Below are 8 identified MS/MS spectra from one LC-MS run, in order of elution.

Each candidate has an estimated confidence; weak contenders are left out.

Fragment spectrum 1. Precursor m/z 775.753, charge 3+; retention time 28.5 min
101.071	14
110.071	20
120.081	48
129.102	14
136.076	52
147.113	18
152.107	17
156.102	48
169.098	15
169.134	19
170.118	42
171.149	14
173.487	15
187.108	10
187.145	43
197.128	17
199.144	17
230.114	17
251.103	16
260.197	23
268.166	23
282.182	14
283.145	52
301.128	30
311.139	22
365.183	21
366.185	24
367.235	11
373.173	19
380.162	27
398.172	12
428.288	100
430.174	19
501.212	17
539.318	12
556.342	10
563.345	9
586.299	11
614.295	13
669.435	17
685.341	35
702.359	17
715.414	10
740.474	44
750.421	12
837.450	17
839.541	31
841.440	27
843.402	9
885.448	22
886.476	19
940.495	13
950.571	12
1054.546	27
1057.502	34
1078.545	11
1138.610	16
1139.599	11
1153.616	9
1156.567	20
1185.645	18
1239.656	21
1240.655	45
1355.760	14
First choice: YHEALAK[+72.0211]GDVTTQVALQPALK
Certainty: good, 90%
Other possibilities: nothing close
Peak assignments:
101.071	14 [imm Q]
110.071	20 [imm H]
120.081	48 [?]
129.102	14 [y1-H2O]
136.076	52 [imm Y]
147.113	18 [y1]
152.107	17 [?]
156.102	48 [?]
169.098	15 [?]
169.134	19 [?]
170.118	42 [?]
171.149	14 [?]
173.487	15 [?]
187.108	10 [?]
187.145	43 [?]
197.128	17 [?]
199.144	17 [?]
230.114	17 [?]
251.103	16 [?]
260.197	23 [y2]
268.166	23 [?]
282.182	14 [internal PAL]
283.145	52 [?]
301.128	30 [b2]
311.139	22 [?]
365.183	21 [?]
366.185	24 [?]
367.235	11 [?]
373.173	19 [internal K[+72.0211]GD]
380.162	27 [?]
398.172	12 [?]
428.288	100 [y4]
430.174	19 [b3]
501.212	17 [b4]
539.318	12 [y5-NH3]
556.342	10 [y5]
563.345	9 [?]
586.299	11 [a5]
614.295	13 [b5]
669.435	17 [y6]
685.341	35 [b6]
702.359	17 [?]
715.414	10 [?]
740.474	44 [y7]
750.421	12 [?]
837.450	17 [?]
839.541	31 [y8]
841.440	27 [?]
843.402	9 [?]
885.448	22 [b7]
886.476	19 [?]
940.495	13 [b17-H2O++]
950.571	12 [y9-NH3]
1054.546	27 [?]
1057.502	34 [b9]
1078.545	11 [?]
1138.610	16 [?]
1139.599	11 [?]
1153.616	9 [?]
1156.567	20 [b10]
1185.645	18 [?]
1239.656	21 [?]
1240.655	45 [?]
1355.760	14 [?]

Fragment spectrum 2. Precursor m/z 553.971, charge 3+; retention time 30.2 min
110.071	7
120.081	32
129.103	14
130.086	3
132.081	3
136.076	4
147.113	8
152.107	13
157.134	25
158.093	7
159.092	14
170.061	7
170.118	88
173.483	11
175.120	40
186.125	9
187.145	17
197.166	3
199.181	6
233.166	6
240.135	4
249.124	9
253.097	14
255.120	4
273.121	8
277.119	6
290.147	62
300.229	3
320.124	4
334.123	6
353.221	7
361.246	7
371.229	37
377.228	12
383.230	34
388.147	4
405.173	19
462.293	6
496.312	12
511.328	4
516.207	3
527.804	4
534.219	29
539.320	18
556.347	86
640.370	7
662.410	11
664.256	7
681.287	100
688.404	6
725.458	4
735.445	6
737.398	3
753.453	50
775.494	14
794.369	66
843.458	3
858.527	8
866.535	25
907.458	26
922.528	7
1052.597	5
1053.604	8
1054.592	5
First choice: KEIPAK[+86.0368]IIFEDDR
Certainty: good, 90%
Other possibilities: nothing close
Peak assignments:
110.071	7 [?]
120.081	32 [imm F]
129.103	14 [?]
130.086	3 [?]
132.081	3 [?]
136.076	4 [?]
147.113	8 [?]
152.107	13 [?]
157.134	25 [?]
158.093	7 [y1-NH3]
159.092	14 [?]
170.061	7 [?]
170.118	88 [?]
173.483	11 [?]
175.120	40 [y1]
186.125	9 [?]
187.145	17 [?]
197.166	3 [?]
199.181	6 [?]
233.166	6 [?]
240.135	4 [b2-H2O]
249.124	9 [internal FE-CO]
253.097	14 [?]
255.120	4 [?]
273.121	8 [y2-NH3]
277.119	6 [internal FE]
290.147	62 [y2]
300.229	3 [?]
320.124	4 [?]
334.123	6 [?]
353.221	7 [b3-H2O]
361.246	7 [?]
371.229	37 [b3]
377.228	12 [b6++]
383.230	34 [internal PAK[+86.0368]]
388.147	4 [y3-NH3]
405.173	19 [y3]
462.293	6 [?]
496.312	12 [internal IPAK[+86.0368]]
511.328	4 [a5]
516.207	3 [y4-H2O]
527.804	4 [?]
534.219	29 [y4]
539.320	18 [b5]
556.347	86 [?]
640.370	7 [?]
662.410	11 [?]
664.256	7 [y5-NH3]
681.287	100 [y5]
688.404	6 [?]
725.458	4 [a6]
735.445	6 [b6-H2O]
737.398	3 [?]
753.453	50 [b6]
775.494	14 [?]
794.369	66 [y6]
843.458	3 [?]
858.527	8 [?]
866.535	25 [b7]
907.458	26 [y7]
922.528	7 [?]
1052.597	5 [?]
1053.604	8 [?]
1054.592	5 [?]

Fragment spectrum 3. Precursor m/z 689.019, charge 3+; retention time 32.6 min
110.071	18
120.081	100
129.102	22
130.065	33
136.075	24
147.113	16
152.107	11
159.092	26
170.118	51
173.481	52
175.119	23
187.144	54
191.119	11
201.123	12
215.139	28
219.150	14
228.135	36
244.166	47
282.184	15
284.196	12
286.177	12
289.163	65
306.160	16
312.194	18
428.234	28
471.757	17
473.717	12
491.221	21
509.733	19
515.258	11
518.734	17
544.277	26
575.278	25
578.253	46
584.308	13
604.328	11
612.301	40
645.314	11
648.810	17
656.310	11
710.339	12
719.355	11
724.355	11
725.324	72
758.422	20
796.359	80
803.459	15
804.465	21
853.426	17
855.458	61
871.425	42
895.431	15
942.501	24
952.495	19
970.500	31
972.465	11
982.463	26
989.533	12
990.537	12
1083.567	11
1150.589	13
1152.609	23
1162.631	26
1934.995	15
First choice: FVGHTK[+86.0368]DVLSVAFSSDNR
Certainty: good, 90%
Other possibilities: nothing close
Peak assignments:
110.071	18 [imm H]
120.081	100 [imm F]
129.102	22 [?]
130.065	33 [?]
136.075	24 [?]
147.113	16 [?]
152.107	11 [?]
159.092	26 [?]
170.118	51 [?]
173.481	52 [?]
175.119	23 [y1]
187.144	54 [?]
191.119	11 [?]
201.123	12 [?]
215.139	28 [?]
219.150	14 [a2]
228.135	36 [?]
244.166	47 [?]
282.184	15 [?]
284.196	12 [?]
286.177	12 [?]
289.163	65 [y2]
306.160	16 [?]
312.194	18 [?]
428.234	28 [?]
471.757	17 [?]
473.717	12 [?]
491.221	21 [y4]
509.733	19 [?]
515.258	11 [?]
518.734	17 [?]
544.277	26 [?]
575.278	25 [?]
578.253	46 [y5]
584.308	13 [?]
604.328	11 [?]
612.301	40 [?]
645.314	11 [?]
648.810	17 [?]
656.310	11 [?]
710.339	12 [?]
719.355	11 [?]
724.355	11 [?]
725.324	72 [y6]
758.422	20 [?]
796.359	80 [y7]
803.459	15 [?]
804.465	21 [?]
853.426	17 [b7-H2O]
855.458	61 [?]
871.425	42 [b7]
895.431	15 [y8]
942.501	24 [a8]
952.495	19 [b8-H2O]
970.500	31 [b8]
972.465	11 [?]
982.463	26 [y9]
989.533	12 [?]
990.537	12 [?]
1083.567	11 [b9]
1150.589	13 [?]
1152.609	23 [b10-H2O]
1162.631	26 [?]
1934.995	15 [?]

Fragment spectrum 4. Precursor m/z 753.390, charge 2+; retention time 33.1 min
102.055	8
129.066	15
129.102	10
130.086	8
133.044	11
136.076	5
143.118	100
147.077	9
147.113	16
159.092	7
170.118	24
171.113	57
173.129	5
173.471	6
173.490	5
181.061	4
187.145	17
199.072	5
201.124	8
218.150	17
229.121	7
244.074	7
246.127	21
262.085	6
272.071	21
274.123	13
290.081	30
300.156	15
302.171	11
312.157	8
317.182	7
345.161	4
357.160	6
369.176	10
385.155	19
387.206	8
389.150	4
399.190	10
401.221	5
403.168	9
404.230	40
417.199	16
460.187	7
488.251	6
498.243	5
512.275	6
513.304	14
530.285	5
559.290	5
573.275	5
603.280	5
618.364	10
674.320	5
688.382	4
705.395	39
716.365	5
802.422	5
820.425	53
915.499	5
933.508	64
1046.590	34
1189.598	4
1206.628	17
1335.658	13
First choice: AVEC[+57.0215]LLDSK[+86.0368]WAK
Certainty: good, 90%
Other possibilities: nothing close
Peak assignments:
102.055	8 [imm E]
129.066	15 [?]
129.102	10 [y1-H2O]
130.086	8 [y1-NH3]
133.044	11 [imm C(cam)]
136.076	5 [?]
143.118	100 [a2]
147.077	9 [?]
147.113	16 [y1]
159.092	7 [imm W]
170.118	24 [?]
171.113	57 [b2]
173.129	5 [?]
173.471	6 [?]
173.490	5 [?]
181.061	4 [?]
187.145	17 [?]
199.072	5 [?]
201.124	8 [y2-NH3]
218.150	17 [y2]
229.121	7 [internal VE]
244.074	7 [?]
246.127	21 [internal C[+57.0215]L-CO]
262.085	6 [internal EC[+57.0215]-CO]
272.071	21 [internal EC[+57.0215]-H2O]
274.123	13 [internal C[+57.0215]L]
290.081	30 [internal EC[+57.0215]]
300.156	15 [b3]
302.171	11 [internal SK[+86.0368]]
312.157	8 [?]
317.182	7 [?]
345.161	4 [?]
357.160	6 [?]
369.176	10 [?]
385.155	19 [internal EC[+57.0215]L-H2O]
387.206	8 [y3-NH3]
389.150	4 [internal VEC[+57.0215]]
399.190	10 [internal DSK[+86.0368]-H2O]
401.221	5 [internal K[+86.0368]W]
403.168	9 [internal EC[+57.0215]L]
404.230	40 [y3]
417.199	16 [internal DSK[+86.0368]]
460.187	7 [b4]
488.251	6 [internal SK[+86.0368]W]
498.243	5 [?]
512.275	6 [?]
513.304	14 [?]
530.285	5 [internal LDSK[+86.0368]]
559.290	5 [internal SK[+86.0368]WA]
573.275	5 [b5]
603.280	5 [internal DSK[+86.0368]W]
618.364	10 [y4]
674.320	5 [?]
688.382	4 [?]
705.395	39 [y5]
716.365	5 [?]
802.422	5 [?]
820.425	53 [y6]
915.499	5 [y7-H2O]
933.508	64 [y7]
1046.590	34 [y8]
1189.598	4 [y9-NH3]
1206.628	17 [y9]
1335.658	13 [y10]

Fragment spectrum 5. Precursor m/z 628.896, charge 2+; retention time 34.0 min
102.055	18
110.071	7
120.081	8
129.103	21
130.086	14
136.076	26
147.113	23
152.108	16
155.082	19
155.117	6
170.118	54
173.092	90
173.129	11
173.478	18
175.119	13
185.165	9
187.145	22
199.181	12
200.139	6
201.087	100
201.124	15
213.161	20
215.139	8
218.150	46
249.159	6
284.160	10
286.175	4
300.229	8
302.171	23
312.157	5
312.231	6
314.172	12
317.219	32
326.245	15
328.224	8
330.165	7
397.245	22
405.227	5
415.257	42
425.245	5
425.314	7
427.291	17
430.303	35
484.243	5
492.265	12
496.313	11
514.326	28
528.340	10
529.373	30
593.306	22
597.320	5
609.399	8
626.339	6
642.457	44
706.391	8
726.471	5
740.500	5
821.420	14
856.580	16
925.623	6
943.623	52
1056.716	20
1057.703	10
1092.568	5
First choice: AELSK[+86.0368]LVIVAK
Certainty: good, 90%
Other possibilities: nothing close
Peak assignments:
102.055	18 [imm E]
110.071	7 [?]
120.081	8 [?]
129.103	21 [y1-H2O]
130.086	14 [y1-NH3]
136.076	26 [?]
147.113	23 [y1]
152.108	16 [?]
155.082	19 [?]
155.117	6 [?]
170.118	54 [?]
173.092	90 [a2]
173.129	11 [?]
173.478	18 [?]
175.119	13 [?]
185.165	9 [internal LV-CO]
187.145	22 [?]
199.181	12 [?]
200.139	6 [y2-H2O]
201.087	100 [b2]
201.124	15 [y2-NH3]
213.161	20 [internal LV]
215.139	8 [?]
218.150	46 [y2]
249.159	6 [?]
284.160	10 [internal SK[+86.0368]-H2O]
286.175	4 [a3]
300.229	8 [internal K[+86.0368]L-CO]
302.171	23 [internal SK[+86.0368]]
312.157	5 [internal ELS-H2O]
312.231	6 [internal VIV]
314.172	12 [b3]
317.219	32 [y3]
326.245	15 [internal LVI]
328.224	8 [internal K[+86.0368]L]
330.165	7 [internal ELS]
397.245	22 [internal LSK[+86.0368]-H2O]
405.227	5 [?]
415.257	42 [internal LSK[+86.0368]]
425.245	5 [?]
425.314	7 [internal LVIV]
427.291	17 [internal K[+86.0368]LV]
430.303	35 [y4]
484.243	5 [?]
492.265	12 [?]
496.313	11 [?]
514.326	28 [internal SK[+86.0368]LV]
528.340	10 [internal LSK[+86.0368]L]
529.373	30 [y5]
593.306	22 [?]
597.320	5 [b5-H2O]
609.399	8 [?]
626.339	6 [?]
642.457	44 [y6]
706.391	8 [?]
726.471	5 [?]
740.500	5 [?]
821.420	14 [?]
856.580	16 [?]
925.623	6 [?]
943.623	52 [y8]
1056.716	20 [?]
1057.703	10 [?]
1092.568	5 [?]

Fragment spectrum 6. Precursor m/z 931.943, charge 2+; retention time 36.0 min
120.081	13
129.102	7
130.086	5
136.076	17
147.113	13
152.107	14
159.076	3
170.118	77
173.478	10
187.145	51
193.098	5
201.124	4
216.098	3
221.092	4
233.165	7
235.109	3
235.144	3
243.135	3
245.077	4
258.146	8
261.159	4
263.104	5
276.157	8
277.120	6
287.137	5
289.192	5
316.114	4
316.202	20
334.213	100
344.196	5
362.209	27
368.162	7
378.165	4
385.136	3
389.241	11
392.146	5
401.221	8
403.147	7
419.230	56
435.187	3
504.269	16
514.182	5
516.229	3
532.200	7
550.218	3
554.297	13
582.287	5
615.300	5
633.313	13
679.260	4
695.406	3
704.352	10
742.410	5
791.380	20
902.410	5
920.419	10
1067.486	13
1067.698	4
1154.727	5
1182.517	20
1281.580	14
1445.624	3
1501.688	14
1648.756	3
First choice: K[+86.0368]FGYVDFESAEDLEK
Certainty: good, 90%
Other possibilities: nothing close
Peak assignments:
120.081	13 [imm F]
129.102	7 [y1-H2O]
130.086	5 [y1-NH3]
136.076	17 [imm Y]
147.113	13 [y1]
152.107	14 [?]
159.076	3 [internal SA]
170.118	77 [?]
173.478	10 [?]
187.145	51 [a1]
193.098	5 [internal GY-CO]
201.124	4 [?]
216.098	3 [?]
221.092	4 [internal GY]
233.165	7 [?]
235.109	3 [internal DF-CO]
235.144	3 [?]
243.135	3 [internal LE]
245.077	4 [internal ED]
258.146	8 [y2-H2O]
261.159	4 [?]
263.104	5 [internal DF]
276.157	8 [y2]
277.120	6 [internal FE]
287.137	5 [?]
289.192	5 [?]
316.114	4 [internal AED]
316.202	20 [?]
334.213	100 [a2]
344.196	5 [b2-H2O]
362.209	27 [b2]
368.162	7 [internal FGY]
378.165	4 [internal YVD]
385.136	3 [?]
389.241	11 [y3]
392.146	5 [internal DFE]
401.221	8 [b3-H2O]
403.147	7 [internal SAED]
419.230	56 [b3]
435.187	3 [internal GYVD]
504.269	16 [y4]
514.182	5 [?]
516.229	3 [?]
532.200	7 [?]
550.218	3 [?]
554.297	13 [a4]
582.287	5 [b4]
615.300	5 [y5-H2O]
633.313	13 [y5]
679.260	4 [?]
695.406	3 [?]
704.352	10 [y6]
742.410	5 [?]
791.380	20 [y7]
902.410	5 [y8-H2O]
920.419	10 [y8]
1067.486	13 [y9]
1067.698	4 [?]
1154.727	5 [?]
1182.517	20 [y10]
1281.580	14 [y11]
1445.624	3 [?]
1501.688	14 [y13]
1648.756	3 [y14]

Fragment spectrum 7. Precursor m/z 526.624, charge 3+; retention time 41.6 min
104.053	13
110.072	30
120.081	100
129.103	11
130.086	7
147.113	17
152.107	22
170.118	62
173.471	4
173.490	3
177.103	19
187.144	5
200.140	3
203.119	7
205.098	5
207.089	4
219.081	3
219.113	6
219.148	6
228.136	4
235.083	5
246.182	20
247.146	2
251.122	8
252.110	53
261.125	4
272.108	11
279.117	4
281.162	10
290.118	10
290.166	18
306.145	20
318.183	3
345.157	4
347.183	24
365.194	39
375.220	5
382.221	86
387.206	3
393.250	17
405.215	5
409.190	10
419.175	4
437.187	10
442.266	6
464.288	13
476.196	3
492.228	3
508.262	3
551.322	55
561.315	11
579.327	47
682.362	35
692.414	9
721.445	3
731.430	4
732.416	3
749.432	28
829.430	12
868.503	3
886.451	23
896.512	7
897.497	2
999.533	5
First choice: HNLK[+86.0368]LGFMSAFVK
Certainty: good, 90%
Other possibilities: nothing close
Peak assignments:
104.053	13 [imm M]
110.072	30 [imm H]
120.081	100 [imm F]
129.103	11 [y1-H2O]
130.086	7 [y1-NH3]
147.113	17 [y1]
152.107	22 [?]
170.118	62 [?]
173.471	4 [?]
173.490	3 [?]
177.103	19 [internal GF-CO]
187.144	5 [?]
200.140	3 [internal NL-CO]
203.119	7 [?]
205.098	5 [internal GF]
207.089	4 [?]
219.081	3 [internal MS]
219.113	6 [internal AF]
219.148	6 [internal FV-CO]
228.136	4 [internal NL]
235.083	5 [b2-NH3]
246.182	20 [y2]
247.146	2 [internal FV]
251.122	8 [internal FM-CO]
252.110	53 [b2]
261.125	4 [?]
272.108	11 [internal MSA-H2O]
279.117	4 [internal FM]
281.162	10 [b4-H2O++]
290.118	10 [internal MSA]
290.166	18 [b4++]
306.145	20 [internal SAF]
318.183	3 [internal LGF]
345.157	4 [?]
347.183	24 [b3-H2O]
365.194	39 [b3]
375.220	5 [b6++]
382.221	86 [?]
387.206	3 [?]
393.250	17 [y3]
405.215	5 [internal SAFV]
409.190	10 [?]
419.175	4 [?]
437.187	10 [internal FMSA]
442.266	6 [internal NLK[+86.0368]]
464.288	13 [y4]
476.196	3 [?]
492.228	3 [?]
508.262	3 [?]
551.322	55 [y5]
561.315	11 [b4-H2O]
579.327	47 [b4]
682.362	35 [y6]
692.414	9 [b5]
721.445	3 [?]
731.430	4 [?]
732.416	3 [?]
749.432	28 [b6]
829.430	12 [y7]
868.503	3 [?]
886.451	23 [y8]
896.512	7 [?]
897.497	2 [?]
999.533	5 [y9]

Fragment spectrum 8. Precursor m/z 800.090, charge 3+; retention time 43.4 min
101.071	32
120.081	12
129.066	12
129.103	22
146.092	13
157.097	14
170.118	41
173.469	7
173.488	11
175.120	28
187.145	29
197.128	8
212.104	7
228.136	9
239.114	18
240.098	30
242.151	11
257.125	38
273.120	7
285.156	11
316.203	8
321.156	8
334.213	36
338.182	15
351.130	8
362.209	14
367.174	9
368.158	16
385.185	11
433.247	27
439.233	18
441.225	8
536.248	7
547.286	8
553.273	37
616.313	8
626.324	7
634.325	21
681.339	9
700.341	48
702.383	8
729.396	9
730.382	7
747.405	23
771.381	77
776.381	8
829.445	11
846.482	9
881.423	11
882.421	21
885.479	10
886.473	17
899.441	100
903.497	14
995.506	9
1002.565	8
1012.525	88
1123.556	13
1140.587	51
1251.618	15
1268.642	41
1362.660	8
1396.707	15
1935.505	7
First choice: K[+86.0368]FANSLVGVQQQLQAFNTYR
Certainty: good, 90%
Other possibilities: nothing close
Peak assignments:
101.071	32 [imm Q]
120.081	12 [imm F]
129.066	12 [?]
129.103	22 [internal VG-CO]
146.092	13 [?]
157.097	14 [internal VG]
170.118	41 [?]
173.469	7 [?]
173.488	11 [?]
175.120	28 [y1]
187.145	29 [a1]
197.128	8 [?]
212.104	7 [?]
228.136	9 [internal VQ]
239.114	18 [?]
240.098	30 [?]
242.151	11 [internal QL]
257.125	38 [internal QQ]
273.120	7 [internal ANS]
285.156	11 [internal GVQ]
316.203	8 [?]
321.156	8 [y2-NH3]
334.213	36 [a2]
338.182	15 [y2]
351.130	8 [?]
362.209	14 [b2]
367.174	9 [?]
368.158	16 [?]
385.185	11 [internal QQQ]
433.247	27 [b3]
439.233	18 [y3]
441.225	8 [y7-H2O++]
536.248	7 [y4-NH3]
547.286	8 [b4]
553.273	37 [y4]
616.313	8 [b5-H2O]
626.324	7 [?]
634.325	21 [b5]
681.339	9 [?]
700.341	48 [y5]
702.383	8 [?]
729.396	9 [b6-H2O]
730.382	7 [b6-NH3]
747.405	23 [b6]
771.381	77 [y6]
776.381	8 [?]
829.445	11 [b7-NH3]
846.482	9 [b7]
881.423	11 [y7-H2O]
882.421	21 [y7-NH3]
885.479	10 [b8-H2O]
886.473	17 [b8-NH3]
899.441	100 [y7]
903.497	14 [b8]
995.506	9 [y8-NH3]
1002.565	8 [b9]
1012.525	88 [y8]
1123.556	13 [y9-NH3]
1140.587	51 [y9]
1251.618	15 [y10-NH3]
1268.642	41 [y10]
1362.660	8 [?]
1396.707	15 [y11]
1935.505	7 [?]

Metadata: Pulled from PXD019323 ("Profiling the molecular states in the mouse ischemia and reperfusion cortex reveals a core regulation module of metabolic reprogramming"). In terms of species, the sample is from Mus musculus. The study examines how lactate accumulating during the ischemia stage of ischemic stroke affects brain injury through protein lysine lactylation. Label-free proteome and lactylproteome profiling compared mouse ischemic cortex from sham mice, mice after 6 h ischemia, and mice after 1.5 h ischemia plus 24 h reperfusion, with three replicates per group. Brain tissue lysed in 8 M urea, reduced, alkylated, trypsin digested; lactylpeptides enriched with pan anti-lactyllysine antibody beads; nanoLC (EASY-nLC 1000, 15 cm C18) on Q Exactive Plus, DDA top 12. The enzyme used for digestion was trypsin. Mass spectrometer: Q Exactive Plus. Fragmentation method: HCD.